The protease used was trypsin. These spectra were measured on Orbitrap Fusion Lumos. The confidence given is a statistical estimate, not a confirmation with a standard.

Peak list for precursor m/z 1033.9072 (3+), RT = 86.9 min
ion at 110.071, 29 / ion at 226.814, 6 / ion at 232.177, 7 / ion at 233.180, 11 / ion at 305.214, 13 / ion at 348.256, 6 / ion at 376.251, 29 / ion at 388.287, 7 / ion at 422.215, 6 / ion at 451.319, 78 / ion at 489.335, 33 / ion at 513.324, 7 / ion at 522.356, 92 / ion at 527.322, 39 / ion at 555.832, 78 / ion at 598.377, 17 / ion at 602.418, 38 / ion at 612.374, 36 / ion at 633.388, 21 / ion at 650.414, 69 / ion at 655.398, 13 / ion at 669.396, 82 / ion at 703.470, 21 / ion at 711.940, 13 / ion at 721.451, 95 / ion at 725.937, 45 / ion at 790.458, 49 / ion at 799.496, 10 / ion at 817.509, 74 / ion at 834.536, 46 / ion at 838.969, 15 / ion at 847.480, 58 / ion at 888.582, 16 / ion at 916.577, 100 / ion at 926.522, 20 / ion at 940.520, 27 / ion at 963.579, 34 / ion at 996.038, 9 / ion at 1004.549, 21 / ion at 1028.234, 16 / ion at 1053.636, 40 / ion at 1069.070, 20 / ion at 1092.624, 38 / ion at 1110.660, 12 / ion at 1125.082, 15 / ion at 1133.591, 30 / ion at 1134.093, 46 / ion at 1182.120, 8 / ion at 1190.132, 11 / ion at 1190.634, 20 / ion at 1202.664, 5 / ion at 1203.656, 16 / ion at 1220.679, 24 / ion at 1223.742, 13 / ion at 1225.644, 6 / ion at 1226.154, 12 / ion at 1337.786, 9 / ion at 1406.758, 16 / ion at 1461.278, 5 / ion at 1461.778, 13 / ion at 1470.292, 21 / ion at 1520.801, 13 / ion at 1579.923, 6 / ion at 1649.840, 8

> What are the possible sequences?
(tmtpro)-ALLTNVHGLNLENWQEELAQAK(tmtpro)
Probability: 99%
Alternatives: none found

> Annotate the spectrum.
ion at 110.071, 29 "imm H" / ion at 226.814, 6 "?" / ion at 232.177, 7 "?" / ion at 233.180, 11 "?" / ion at 305.214, 13 "tag ion" / ion at 348.256, 6 "a(1)" / ion at 376.251, 29 "b(1)" / ion at 388.287, 7 "?" / ion at 422.215, 6 "int HGLN" / ion at 451.319, 78 "y(1)" / ion at 489.335, 33 "b(2)" / ion at 513.324, 7 "?" / ion at 522.356, 92 "y(2)" / ion at 527.322, 39 "b(7)++" / ion at 555.832, 78 "b(8)++" / ion at 598.377, 17 "?" / ion at 602.418, 38 "b(3)" / ion at 612.374, 36 "b(9)++" / ion at 633.388, 21 "y(3)-NH3" / ion at 650.414, 69 "y(3)" / ion at 655.398, 13 "?" / ion at 669.396, 82 "b(10)++" / ion at 703.470, 21 "b(4)" / ion at 711.940, 13 "?" / ion at 721.451, 95 "y(4)" / ion at 725.937, 45 "b(11)++" / ion at 790.458, 49 "b(12)++" / ion at 799.496, 10 "b(5)-H2O" / ion at 817.509, 74 "b(5)" / ion at 834.536, 46 "y(5)" / ion at 838.969, 15 "b(13)-NH3++" / ion at 847.480, 58 "b(13)++" / ion at 888.582, 16 "a(6)" / ion at 916.577, 100 "b(6)" / ion at 926.522, 20 "?" / ion at 940.520, 27 "b(14)++" / ion at 963.579, 34 "y(6)" / ion at 996.038, 9 "b(15)-NH3++" / ion at 1004.549, 21 "b(15)++" / ion at 1028.234, 16 "parent-NH3+++" / ion at 1053.636, 40 "b(7)" / ion at 1069.070, 20 "b(16)++" / ion at 1092.624, 38 "y(7)" / ion at 1110.660, 12 "b(8)" / ion at 1125.082, 15 "b(17)-NH3++" / ion at 1133.591, 30 "b(17)++" / ion at 1134.093, 46 "b(17)++ isotope" / ion at 1182.120, 8 "?" / ion at 1190.132, 11 "b(18)++" / ion at 1190.634, 20 "b(18)++ isotope" / ion at 1202.664, 5 "y(8)-H2O" / ion at 1203.656, 16 "y(8)-NH3" / ion at 1220.679, 24 "y(8)" / ion at 1223.742, 13 "b(9)" / ion at 1225.644, 6 "b(19)++" / ion at 1226.154, 12 "b(19)++ isotope" / ion at 1337.786, 9 "b(10)" / ion at 1406.758, 16 "y(9)" / ion at 1461.278, 5 "?" / ion at 1461.778, 13 "?" / ion at 1470.292, 21 "?" / ion at 1520.801, 13 "y(10)" / ion at 1579.923, 6 "b(12)" / ion at 1649.840, 8 "y(11)"

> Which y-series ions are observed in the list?
y1, y2, y3, y4, y5, y6, y7, y8, y9, y10 and y11.